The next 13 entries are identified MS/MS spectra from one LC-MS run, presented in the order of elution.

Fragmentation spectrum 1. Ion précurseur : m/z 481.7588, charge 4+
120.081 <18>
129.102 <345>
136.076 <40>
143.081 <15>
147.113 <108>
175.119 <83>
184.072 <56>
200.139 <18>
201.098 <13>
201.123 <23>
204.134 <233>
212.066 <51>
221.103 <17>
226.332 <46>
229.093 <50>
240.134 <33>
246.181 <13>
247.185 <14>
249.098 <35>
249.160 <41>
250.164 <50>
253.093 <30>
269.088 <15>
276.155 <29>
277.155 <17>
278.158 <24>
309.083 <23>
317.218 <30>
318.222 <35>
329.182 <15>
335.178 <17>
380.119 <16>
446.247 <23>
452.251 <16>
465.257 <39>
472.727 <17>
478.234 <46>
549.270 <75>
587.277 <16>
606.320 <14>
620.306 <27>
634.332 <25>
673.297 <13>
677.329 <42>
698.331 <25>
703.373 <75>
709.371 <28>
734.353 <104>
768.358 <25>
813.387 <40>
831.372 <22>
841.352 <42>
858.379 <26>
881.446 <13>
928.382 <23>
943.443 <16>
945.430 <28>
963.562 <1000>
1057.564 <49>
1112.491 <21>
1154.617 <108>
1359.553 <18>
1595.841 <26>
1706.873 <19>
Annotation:
* 1154.617 = y10
* 175.119 = y1
* 703.373 = y6
* 1057.564 = y9
* 1595.841 = y14
* 1706.873 = y15-H2O
* 200.139 = b2
* 329.182 = b3
* 606.320 = y5
Potential peptides:
1) AKEPSEKPPEKPSKSER [probable]
Residues the ladder does not order: A1-K2, P4-K7, P9-K11, S13-E16

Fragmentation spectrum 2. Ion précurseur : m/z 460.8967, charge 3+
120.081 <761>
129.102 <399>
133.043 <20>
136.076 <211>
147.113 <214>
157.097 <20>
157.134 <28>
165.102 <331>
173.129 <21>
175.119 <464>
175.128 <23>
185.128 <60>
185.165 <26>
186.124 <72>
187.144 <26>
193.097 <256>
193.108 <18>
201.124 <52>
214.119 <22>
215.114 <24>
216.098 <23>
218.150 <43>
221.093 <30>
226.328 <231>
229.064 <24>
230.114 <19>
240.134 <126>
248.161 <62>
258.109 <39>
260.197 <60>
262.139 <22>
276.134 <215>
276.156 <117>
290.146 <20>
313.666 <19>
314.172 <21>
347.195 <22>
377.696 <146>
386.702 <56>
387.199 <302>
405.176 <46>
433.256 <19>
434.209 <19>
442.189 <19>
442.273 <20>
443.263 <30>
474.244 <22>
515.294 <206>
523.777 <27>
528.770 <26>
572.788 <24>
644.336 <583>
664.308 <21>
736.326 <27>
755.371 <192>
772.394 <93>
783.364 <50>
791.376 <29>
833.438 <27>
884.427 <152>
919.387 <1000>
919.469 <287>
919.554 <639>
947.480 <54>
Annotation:
* 129.102 = y1-H2O
* 193.097 = a2
* 147.113 = y1
* 136.076 = Y immonium
* 947.480 = y8
* 443.263 = y4-H2O
* 221.093 = b2
* 523.777 = y9 2+
* 833.438 = y7
* 474.244 = y8 2+
* 262.139 = y2
* 434.209 = b4
Potential peptides:
1) GYNVNDEKAKDK [probable]
Residues the ladder does not order: G1-Y2, D6-K10
Probable co-eluting peptide: FQEKPDR [z=2] - y1 175.119, b2 276.134, y2 290.146, y3 387.199, b3 405.176, y4 515.294, y5 644.336, y6 772.394

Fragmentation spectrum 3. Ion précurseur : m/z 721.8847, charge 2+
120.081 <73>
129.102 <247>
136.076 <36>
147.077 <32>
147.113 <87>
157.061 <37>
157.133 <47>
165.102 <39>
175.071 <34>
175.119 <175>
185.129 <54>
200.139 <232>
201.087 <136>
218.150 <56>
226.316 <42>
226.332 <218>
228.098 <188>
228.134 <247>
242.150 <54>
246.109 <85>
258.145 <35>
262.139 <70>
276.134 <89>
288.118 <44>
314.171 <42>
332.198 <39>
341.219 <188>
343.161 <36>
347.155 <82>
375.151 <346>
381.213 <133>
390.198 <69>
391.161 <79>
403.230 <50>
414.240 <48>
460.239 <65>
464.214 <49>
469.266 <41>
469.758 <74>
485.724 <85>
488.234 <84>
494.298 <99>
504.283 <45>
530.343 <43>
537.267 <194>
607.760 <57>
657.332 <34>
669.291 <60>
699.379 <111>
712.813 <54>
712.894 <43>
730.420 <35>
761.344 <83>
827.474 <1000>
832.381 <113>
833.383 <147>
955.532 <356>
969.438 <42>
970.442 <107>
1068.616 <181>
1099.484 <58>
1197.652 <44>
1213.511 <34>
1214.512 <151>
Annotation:
* 827.474 = y7
* 955.532 = y8
* 375.151 = b4
* 129.102 = y1-H2O
* 228.098 = b3-H2O
* 1068.616 = y9
* 147.113 = y1
* 246.109 = b3
* 488.234 = b5
* 347.155 = a4
* 469.758 = y8-NH3 2+
* 460.239 = a5
* 414.240 = y7 2+
* 288.118 = int(SAE)
* 1197.652 = y10
* 530.343 = y4
* 314.171 = int(AEI)
* 469.266 = y8-H2O 2+
* 157.061 = b2-H2O
* 730.420 = y6
* 175.071 = b2
* 147.077 = a2
Potential peptides:
1) SSAEIQPAEQVRK [confident]
Residues the ladder does not order: A8-E9, Q10-R12
Probable co-eluting peptide: NIDEHANEDVER [z=2] - y1 175.119, b2 228.134, b3 343.161, y3 403.230, y6 761.344, y7 832.381, y8 969.438, y10 1213.511

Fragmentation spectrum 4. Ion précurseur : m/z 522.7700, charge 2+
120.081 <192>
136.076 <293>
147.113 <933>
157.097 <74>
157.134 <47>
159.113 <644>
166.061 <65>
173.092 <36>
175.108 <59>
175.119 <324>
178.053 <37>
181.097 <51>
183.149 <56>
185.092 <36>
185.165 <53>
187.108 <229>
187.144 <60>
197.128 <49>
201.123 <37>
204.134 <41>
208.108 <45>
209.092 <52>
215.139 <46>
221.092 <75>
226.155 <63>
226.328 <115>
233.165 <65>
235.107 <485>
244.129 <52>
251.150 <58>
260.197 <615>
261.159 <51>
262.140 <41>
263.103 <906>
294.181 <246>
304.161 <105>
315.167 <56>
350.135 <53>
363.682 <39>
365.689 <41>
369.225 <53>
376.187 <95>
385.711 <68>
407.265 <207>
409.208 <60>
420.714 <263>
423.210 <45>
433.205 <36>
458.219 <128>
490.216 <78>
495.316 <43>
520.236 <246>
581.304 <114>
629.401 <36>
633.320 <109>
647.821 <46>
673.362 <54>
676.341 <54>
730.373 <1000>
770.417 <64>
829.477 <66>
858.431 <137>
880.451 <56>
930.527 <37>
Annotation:
* 730.373 = y6
* 159.113 = a2
* 175.119 = y1
* 420.714 = y7-H2O 2+
* 520.236 = y4
* 187.108 = b2
* 858.431 = y7
* 633.320 = y5
* 304.161 = y2
* 315.167 = b3
* 365.689 = y6 2+
* 433.205 = y3
Potential peptides:
1) SVQPISEER [confident]
Residues the ladder does not order: S1-V2

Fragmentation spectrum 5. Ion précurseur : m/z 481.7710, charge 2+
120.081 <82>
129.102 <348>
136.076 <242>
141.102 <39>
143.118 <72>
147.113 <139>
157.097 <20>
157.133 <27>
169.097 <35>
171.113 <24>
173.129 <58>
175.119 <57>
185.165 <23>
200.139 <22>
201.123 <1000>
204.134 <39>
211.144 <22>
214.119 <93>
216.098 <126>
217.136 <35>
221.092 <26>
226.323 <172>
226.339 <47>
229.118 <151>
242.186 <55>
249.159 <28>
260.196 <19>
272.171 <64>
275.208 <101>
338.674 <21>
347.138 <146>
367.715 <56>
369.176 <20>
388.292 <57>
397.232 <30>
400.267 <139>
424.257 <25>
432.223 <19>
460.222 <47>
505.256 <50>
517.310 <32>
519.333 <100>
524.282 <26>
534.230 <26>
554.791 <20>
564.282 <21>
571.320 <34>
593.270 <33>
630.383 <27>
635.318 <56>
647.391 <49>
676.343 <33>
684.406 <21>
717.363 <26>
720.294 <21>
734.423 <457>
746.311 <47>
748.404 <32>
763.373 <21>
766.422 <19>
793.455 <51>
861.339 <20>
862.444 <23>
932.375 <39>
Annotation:
* 201.123 = a2
* 734.423 = y6
* 129.102 = y1-H2O
* 229.118 = b2
* 347.138 = int(SQM)
* 147.113 = y1
* 216.098 = int(SQ)
* 275.208 = y2
* 519.333 = y4
* 388.292 = y3
* 367.715 = y6 2+
* 242.186 = int(LK)
* 647.391 = y5
* 460.222 = int(LSQM)
* 424.257 = y7 2+
Potential peptides:
1) DLSQMLKK [confident]
Residues the ladder does not order: none
Probable co-eluting peptide: VNLAM[Oxidation]NVGK [z=2] - y2 204.134, b2 214.119, y5 564.282, y6 635.318, y7 748.404, y8 862.444

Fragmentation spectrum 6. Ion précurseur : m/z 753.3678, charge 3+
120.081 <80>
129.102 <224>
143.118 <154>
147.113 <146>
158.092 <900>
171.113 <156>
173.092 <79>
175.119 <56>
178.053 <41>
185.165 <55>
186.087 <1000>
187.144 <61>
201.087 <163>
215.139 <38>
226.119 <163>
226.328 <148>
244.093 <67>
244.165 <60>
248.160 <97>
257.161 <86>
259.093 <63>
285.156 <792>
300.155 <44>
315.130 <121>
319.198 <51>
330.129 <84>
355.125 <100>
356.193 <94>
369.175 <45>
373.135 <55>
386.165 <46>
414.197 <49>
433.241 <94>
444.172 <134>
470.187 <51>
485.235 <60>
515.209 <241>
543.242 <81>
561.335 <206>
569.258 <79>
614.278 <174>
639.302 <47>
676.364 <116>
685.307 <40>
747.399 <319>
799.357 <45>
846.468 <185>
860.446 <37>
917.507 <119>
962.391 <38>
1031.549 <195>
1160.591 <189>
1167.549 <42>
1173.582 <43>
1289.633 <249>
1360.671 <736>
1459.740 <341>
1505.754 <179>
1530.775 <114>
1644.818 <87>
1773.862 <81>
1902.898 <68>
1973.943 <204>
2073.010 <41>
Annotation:
* 186.087 = b2
* 158.092 = a2
* 285.156 = b3
* 1360.671 = y13
* 1459.740 = y14
* 747.399 = y7
* 1289.633 = y12
* 129.102 = y1-H2O
* 561.335 = y5
* 1973.943 = y19
* 1031.549 = y10
* 1160.591 = y11
* 846.468 = y8
* 614.278 = b6
* 201.087 = int(AE)
* 171.113 = int(AV)
* 143.118 = int(AV-CO)
* 147.113 = y1
* 444.172 = int(AEEN)
* 315.130 = int(ENA)
* 917.507 = y9
* 676.364 = y6
* 1530.775 = y15
* 355.125 = int(EEN-H2O)
* 248.160 = y2
* 433.241 = y4
* 356.193 = b4
* 1644.818 = y16
* 257.161 = a3
* 330.129 = int(AEE)
* 1773.862 = y17
* 173.092 = int(AT)
* 1902.898 = y18
* 244.093 = int(EN)
* 259.093 = int(EE)
* 485.235 = b5
* 373.135 = int(EEN)
* 319.198 = y3
* 414.197 = int(ENAV)
* 799.357 = b8
* 300.155 = int(VAE)
* 2073.010 = y20
Potential peptides:
1) NAVAEENAVAEENAVADKNATK [confident]
Residues the ladder does not order: N1-A2

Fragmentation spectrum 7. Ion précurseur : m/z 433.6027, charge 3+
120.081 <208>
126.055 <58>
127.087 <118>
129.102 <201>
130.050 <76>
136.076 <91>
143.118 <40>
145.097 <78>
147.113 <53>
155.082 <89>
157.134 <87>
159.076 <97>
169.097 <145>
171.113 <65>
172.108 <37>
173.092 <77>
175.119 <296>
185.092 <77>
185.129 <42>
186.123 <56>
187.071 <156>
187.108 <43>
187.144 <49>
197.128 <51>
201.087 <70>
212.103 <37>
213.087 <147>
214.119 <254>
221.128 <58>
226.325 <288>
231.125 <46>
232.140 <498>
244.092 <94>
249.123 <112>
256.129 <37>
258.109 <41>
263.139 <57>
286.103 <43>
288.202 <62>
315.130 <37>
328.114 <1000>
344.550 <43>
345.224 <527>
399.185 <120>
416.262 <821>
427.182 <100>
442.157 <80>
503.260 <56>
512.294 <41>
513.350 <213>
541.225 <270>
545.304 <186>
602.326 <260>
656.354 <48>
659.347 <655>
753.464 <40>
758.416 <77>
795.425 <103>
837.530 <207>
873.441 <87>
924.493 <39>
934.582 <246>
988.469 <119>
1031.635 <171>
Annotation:
* 175.119 = y1
* 934.582 = y9
* 513.350 = y4
* 837.530 = y8
* 1031.635 = y10
* 171.113 = b2
* 344.550 = y10 3+
* 143.118 = a2
Potential peptides:
1) LGPPPPGGLPIKR [probable]
Residues the ladder does not order: L1-G2, P6-L9, P10-K12
Probable co-eluting peptide: VNPDDVGGEALGR [z=3] - b2 214.119, y2 232.140, y3 345.224, y4 416.262, b5 541.225, y5 545.304, y6 602.326, y7 659.347, y8 758.416, y9 873.441, y10 988.469

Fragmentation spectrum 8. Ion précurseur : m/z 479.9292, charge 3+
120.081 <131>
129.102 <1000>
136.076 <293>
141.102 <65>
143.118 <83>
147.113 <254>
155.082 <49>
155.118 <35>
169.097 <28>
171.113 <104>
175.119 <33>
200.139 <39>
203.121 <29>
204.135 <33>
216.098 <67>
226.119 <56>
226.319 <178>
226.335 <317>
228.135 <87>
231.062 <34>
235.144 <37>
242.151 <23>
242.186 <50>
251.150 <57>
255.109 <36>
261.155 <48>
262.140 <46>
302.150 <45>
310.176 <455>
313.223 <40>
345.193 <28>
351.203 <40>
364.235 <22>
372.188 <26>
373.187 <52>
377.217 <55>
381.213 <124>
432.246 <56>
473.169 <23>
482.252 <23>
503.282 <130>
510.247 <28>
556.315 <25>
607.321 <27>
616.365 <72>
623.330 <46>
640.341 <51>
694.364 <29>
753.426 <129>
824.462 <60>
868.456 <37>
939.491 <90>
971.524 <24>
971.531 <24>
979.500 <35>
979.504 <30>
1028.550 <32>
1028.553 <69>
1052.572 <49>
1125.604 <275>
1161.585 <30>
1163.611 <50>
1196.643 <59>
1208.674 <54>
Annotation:
* 129.102 = y1-H2O
* 147.113 = y1
* 503.282 = y4
* 753.426 = y6
* 171.113 = b2
* 939.491 = y8
* 143.118 = a2
* 377.217 = y6 2+
* 640.341 = y5
* 1163.611 = y10-NH3
* 1052.572 = y9
* 261.155 = y2
* 868.456 = y7
* 372.188 = y3-H2O
Potential peptides:
1) LGSQLADLHLENK [confident]
Residues the ladder does not order: L1-G2, S3-Q4, L10-E11
Probable co-eluting peptide: IKAPGFAHLAGLDK [z=3] - b2 242.186, y2 262.140, b3 313.223, y4 432.246, y6 616.365, y8 824.462, y9 971.531, y10 1028.553, y11 1125.604, y12 1196.643

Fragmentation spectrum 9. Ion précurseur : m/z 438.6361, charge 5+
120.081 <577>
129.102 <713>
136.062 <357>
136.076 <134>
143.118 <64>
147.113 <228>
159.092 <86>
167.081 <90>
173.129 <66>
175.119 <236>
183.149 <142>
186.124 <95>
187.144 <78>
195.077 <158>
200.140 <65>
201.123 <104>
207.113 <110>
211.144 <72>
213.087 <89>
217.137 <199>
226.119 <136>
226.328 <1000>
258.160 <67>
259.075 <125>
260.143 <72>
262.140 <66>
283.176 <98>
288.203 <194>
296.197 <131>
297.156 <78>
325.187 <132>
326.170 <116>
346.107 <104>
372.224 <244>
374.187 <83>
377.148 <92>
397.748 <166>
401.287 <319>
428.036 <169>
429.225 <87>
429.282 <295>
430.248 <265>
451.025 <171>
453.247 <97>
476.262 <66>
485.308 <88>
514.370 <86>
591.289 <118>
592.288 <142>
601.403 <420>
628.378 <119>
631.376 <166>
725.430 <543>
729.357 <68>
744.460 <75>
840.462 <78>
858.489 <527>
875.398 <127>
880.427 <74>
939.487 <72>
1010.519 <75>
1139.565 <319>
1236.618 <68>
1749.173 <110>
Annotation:
* 129.102 = y1-H2O
* 120.081 = F immonium
* 725.430 = y7
* 1139.565 = b10
* 429.282 = y4
* 147.113 = y1
* 628.378 = y6
* 326.170 = int(PLD)
* 283.176 = int(PGK)
* 374.187 = b3
* 297.156 = int(PAQ)
* 840.462 = y8
* 1010.519 = b9
* 260.143 = b2
* 939.487 = b8
* 1236.618 = b11
Potential peptides:
1) MKNPFAHLAEPLDPAQPGKK [confident]
Residues the ladder does not order: M1-K2, P4-L8, A15-Q16, P17-K19
Probable co-eluting peptide: HTTIFEVLPQK [z=3] - y3 372.224, b4 453.247, y4 485.308, b6 729.357

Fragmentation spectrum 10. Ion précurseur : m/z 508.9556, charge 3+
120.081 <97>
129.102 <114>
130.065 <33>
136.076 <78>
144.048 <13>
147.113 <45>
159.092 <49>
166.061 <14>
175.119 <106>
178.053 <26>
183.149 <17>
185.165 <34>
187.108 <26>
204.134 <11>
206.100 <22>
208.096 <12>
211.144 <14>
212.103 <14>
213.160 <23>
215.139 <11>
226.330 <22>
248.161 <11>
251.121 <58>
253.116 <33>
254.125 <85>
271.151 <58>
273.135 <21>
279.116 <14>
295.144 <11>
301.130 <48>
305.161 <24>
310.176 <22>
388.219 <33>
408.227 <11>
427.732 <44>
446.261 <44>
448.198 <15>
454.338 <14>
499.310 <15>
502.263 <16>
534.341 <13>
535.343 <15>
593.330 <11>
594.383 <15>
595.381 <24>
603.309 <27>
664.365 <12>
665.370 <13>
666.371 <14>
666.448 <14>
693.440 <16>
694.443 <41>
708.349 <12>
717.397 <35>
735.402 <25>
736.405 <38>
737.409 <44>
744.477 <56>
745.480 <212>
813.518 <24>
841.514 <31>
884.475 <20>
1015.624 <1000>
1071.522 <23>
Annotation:
* 129.102 = y1-H2O
* 159.092 = W immonium
* 147.113 = y1
* 185.165 = a2
* 388.219 = y4
* 603.309 = y6
* 187.108 = y2-NH3
* 213.160 = b2
* 1071.522 = y10
* 502.263 = y5
* 454.338 = b4
* 204.134 = y2
Potential peptides:
1) VLKIPANWTNPSGK [probable]
Residues the ladder does not order: V1-L2, K3-I4, P5-W8, P11-S12

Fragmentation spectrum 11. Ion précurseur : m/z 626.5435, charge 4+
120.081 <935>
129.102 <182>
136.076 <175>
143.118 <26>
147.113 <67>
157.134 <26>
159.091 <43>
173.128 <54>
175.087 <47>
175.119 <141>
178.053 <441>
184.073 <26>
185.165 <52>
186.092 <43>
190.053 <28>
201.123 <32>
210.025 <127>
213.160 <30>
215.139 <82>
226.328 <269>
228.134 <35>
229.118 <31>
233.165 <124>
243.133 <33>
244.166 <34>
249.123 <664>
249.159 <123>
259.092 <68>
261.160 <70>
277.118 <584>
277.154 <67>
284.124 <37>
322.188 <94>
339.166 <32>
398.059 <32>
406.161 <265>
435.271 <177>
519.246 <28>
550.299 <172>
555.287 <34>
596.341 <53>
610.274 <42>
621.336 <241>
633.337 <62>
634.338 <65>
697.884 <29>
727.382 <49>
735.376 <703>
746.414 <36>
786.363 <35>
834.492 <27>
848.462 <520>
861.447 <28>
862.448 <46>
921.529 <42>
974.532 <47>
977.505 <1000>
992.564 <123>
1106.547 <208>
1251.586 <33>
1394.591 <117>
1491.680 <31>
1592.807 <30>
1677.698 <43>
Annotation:
* 120.081 = F immonium
* 129.102 = y1-H2O
* 1394.591 = b11
* 147.113 = y1
* 596.341 = y5
* 727.382 = y6
* 159.091 = W immonium
* 1677.698 = b14
* 555.287 = y10 2+
* 243.133 = y6 3+
Potential peptides:
1) FWAHEHWGLDDPADVMSFSKK [probable]
Residues the ladder does not order: F1-D11, P12-D14, S17-K20
Probable co-eluting peptide: FEELNADLFR [z=2] - y1 175.119, b2 277.118, y2 322.188, b3 406.161, y3 435.271, b4 519.246, y4 550.299, y5 621.336, y6 735.376, y7 848.462, y8 977.505, y9 1106.547

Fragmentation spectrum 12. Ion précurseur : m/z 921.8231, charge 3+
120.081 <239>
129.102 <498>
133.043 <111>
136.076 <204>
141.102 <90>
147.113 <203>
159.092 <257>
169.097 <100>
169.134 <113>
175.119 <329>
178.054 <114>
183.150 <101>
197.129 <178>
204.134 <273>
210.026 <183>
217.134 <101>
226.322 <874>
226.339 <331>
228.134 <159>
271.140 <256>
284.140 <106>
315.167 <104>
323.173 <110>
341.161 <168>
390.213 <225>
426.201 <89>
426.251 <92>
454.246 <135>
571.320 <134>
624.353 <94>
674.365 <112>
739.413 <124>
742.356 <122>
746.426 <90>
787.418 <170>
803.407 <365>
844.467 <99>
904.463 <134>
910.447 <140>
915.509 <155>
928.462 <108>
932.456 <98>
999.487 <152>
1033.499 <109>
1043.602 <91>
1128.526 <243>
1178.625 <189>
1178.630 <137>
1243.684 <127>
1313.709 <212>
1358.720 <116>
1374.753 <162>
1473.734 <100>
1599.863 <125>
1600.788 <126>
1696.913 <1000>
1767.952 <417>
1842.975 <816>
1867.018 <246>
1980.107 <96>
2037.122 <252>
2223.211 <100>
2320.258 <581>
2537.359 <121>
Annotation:
* 1696.913 = y16
* 2320.258 = y22
* 1767.952 = y17
* 175.119 = y1
* 159.092 = W immonium
* 2037.122 = y20
* 1867.018 = y18
* 341.161 = int(PWG)
* 1374.753 = y13
* 228.134 = b2
* 1178.630 = y11
* 454.246 = int(PWGL)
* 571.320 = y5
* 1599.863 = y15
* 323.173 = int(PPQ)
* 315.167 = b3
* 2223.211 = y21
* 1980.107 = y19
* 624.353 = int(PWGLVA)
* 426.201 = b4-H2O
Potential peptides:
1) LNSEPWGLVAPPQPVPPAEGRPGLER [confident]
Residues the ladder does not order: L1-N2, P12-Q13, P14-V15, P16-R21, P22-E25
Probable co-eluting peptide: AYHEQLSVAEITNAC[Carbamidomethyl]FEPANQM[Oxidation]VK [z=3] - y1 147.113, b6 742.356, y7 803.407, y8 932.456, b9 999.487, b10 1128.526

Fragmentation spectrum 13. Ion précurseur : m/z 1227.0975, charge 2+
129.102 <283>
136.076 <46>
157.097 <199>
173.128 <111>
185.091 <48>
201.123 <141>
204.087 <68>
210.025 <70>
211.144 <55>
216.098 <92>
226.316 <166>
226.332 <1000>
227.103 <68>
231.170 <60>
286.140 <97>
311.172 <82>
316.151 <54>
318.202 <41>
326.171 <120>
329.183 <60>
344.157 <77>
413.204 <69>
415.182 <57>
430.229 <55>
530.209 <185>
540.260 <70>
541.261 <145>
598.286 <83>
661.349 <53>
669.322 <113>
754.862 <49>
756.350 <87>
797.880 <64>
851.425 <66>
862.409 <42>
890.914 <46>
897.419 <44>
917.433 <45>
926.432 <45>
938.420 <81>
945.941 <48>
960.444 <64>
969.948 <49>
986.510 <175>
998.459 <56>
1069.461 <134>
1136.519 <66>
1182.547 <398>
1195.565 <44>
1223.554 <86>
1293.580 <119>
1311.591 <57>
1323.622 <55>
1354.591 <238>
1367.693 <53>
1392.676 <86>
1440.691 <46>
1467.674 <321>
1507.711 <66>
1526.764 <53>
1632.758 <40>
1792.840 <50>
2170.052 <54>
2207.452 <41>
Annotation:
* 1467.674 = b14
* 129.102 = a2
* 1354.591 = b13
* 157.097 = b2
* 530.209 = int(PSTED)
* 986.510 = y10
* 541.261 = int(PLDSQ)
* 326.171 = int(VEP)
* 286.140 = b3
* 216.098 = int(GAS)
* 1223.554 = b12
* 598.286 = int(PLDSQG)
* 344.157 = int(SQGA)
* 413.204 = int(VEPS)
* 231.170 = y2
* 329.183 = int(GASL)
* 415.182 = int(EPST)
* 316.151 = int(DLS)
* 661.349 = y7
* 1367.693 = y13
* 1792.840 = b17
* 318.202 = y3
Potential peptides:
1) GVEPSTEDLSAHMLPLDSQGASLV [probable]
Residues the ladder does not order: G1-V2, P4-A11, P15-D17, S18-A21, L23-V24

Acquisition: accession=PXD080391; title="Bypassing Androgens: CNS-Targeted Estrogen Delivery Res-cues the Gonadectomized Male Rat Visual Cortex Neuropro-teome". Sample from Rattus norvegicus. The study asks how androgen deprivation by orchiectomy changes the visual cortex proteome of male Brown Norway rats. It also tests whether brain-targeted estradiol delivery from DHED prodrug eye drops reverses these changes. The discovery comparison is intact (naive) versus orchiectomized rats, n=5 each; a second set compares orchiectomized rats given DHED or vehicle eye drops for 21 days. Sample details: strain: Brown Norway; material: visual cortex. Digestion: trypsin. Acquisition instrument: Orbitrap Exploris 480.